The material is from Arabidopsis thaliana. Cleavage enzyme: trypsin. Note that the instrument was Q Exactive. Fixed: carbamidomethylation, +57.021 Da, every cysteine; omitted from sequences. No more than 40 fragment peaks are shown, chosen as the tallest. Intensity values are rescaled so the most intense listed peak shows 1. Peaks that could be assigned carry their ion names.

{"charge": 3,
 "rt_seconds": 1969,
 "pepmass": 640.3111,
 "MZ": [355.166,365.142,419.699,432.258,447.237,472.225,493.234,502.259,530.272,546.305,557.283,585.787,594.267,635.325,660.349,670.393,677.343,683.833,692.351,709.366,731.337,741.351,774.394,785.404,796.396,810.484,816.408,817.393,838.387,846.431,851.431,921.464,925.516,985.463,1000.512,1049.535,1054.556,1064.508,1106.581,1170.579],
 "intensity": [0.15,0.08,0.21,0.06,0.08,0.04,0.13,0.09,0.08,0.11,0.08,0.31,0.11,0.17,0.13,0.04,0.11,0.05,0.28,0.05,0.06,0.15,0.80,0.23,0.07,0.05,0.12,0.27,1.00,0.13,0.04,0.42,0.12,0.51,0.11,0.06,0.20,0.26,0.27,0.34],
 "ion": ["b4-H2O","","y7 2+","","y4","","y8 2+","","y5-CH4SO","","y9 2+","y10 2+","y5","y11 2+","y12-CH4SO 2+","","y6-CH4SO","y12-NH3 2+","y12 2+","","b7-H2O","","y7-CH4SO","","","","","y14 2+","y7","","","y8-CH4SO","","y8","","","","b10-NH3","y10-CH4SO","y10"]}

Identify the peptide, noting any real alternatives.
EGVSYNVGKFPFM[+15.9949]ANSR (0.99)

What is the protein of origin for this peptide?
Dihydrolipoyl dehydrogenase 2, mitochondrial (LPD2, Q9M5K2), residues 411 to 427; the same sequence is also encoded elsewhere (other genes: 1).

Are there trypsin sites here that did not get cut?
After K9; 1 in total.